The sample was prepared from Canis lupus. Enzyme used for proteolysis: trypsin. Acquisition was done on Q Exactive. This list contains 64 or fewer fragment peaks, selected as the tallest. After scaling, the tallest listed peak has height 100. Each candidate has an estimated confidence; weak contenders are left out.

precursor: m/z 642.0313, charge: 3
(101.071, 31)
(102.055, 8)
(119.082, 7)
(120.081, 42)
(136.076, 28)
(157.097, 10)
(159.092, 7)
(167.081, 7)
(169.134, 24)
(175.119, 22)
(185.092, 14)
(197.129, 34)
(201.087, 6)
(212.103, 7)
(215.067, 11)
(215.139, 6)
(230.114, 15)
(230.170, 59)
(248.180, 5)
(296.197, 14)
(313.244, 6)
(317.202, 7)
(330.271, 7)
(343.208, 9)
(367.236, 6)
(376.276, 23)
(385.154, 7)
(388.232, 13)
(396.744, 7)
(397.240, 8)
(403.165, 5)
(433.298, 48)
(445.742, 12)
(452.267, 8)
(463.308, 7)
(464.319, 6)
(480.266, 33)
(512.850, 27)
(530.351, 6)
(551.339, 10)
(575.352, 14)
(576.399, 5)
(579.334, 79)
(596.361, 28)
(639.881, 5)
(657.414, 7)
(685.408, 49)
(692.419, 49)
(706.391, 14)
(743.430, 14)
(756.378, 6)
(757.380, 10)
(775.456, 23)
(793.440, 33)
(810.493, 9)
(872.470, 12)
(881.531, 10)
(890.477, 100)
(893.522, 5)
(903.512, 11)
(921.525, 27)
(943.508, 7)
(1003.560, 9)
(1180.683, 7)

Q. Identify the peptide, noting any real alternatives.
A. (tmt)-SYVLTQLPSMSVTLR
Confidence: 0.99

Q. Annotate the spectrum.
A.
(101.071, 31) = imm Q
(102.055, 8) = unassigned
(119.082, 7) = unassigned
(120.081, 42) = unassigned
(136.076, 28) = imm Y
(157.097, 10) = unassigned
(159.092, 7) = unassigned
(167.081, 7) = unassigned
(169.134, 24) = unassigned
(175.119, 22) = y1
(185.092, 14) = unassigned
(197.129, 34) = unassigned
(201.087, 6) = unassigned
(212.103, 7) = unassigned
(215.067, 11) = unassigned
(215.139, 6) = unassigned
(230.114, 15) = unassigned
(230.170, 59) = intact tag
(248.180, 5) = unassigned
(296.197, 14) = unassigned
(313.244, 6) = unassigned
(317.202, 7) = b1
(330.271, 7) = unassigned
(343.208, 9) = unassigned
(367.236, 6) = unassigned
(376.276, 23) = unassigned
(385.154, 7) = unassigned
(388.232, 13) = unassigned
(396.744, 7) = unassigned
(397.240, 8) = unassigned
(403.165, 5) = internal PSMS
(433.298, 48) = unassigned
(445.742, 12) = y8++
(452.267, 8) = a2
(463.308, 7) = unassigned
(464.319, 6) = unassigned
(480.266, 33) = b2
(512.850, 27) = unassigned
(530.351, 6) = unassigned
(551.339, 10) = a3
(575.352, 14) = y5
(576.399, 5) = unassigned
(579.334, 79) = b3
(596.361, 28) = unassigned
(639.881, 5) = unassigned
(657.414, 7) = unassigned
(685.408, 49) = unassigned
(692.419, 49) = b4
(706.391, 14) = y6
(743.430, 14) = unassigned
(756.378, 6) = unassigned
(757.380, 10) = unassigned
(775.456, 23) = b5-H2O
(793.440, 33) = unassigned
(810.493, 9) = unassigned
(872.470, 12) = y8-H2O
(881.531, 10) = unassigned
(890.477, 100) = y8
(893.522, 5) = unassigned
(903.512, 11) = b6-H2O
(921.525, 27) = b6
(943.508, 7) = unassigned
(1003.560, 9) = y9
(1180.683, 7) = unassigned

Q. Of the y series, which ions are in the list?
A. y1, y5, y6, y8 and y9.

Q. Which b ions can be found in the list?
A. b1, b2, b3, b4 and b6.

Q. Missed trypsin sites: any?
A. No site was missed.

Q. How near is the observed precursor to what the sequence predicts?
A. The theoretical value, m/z 642.0307, yields a relative error of +1.0 ppm.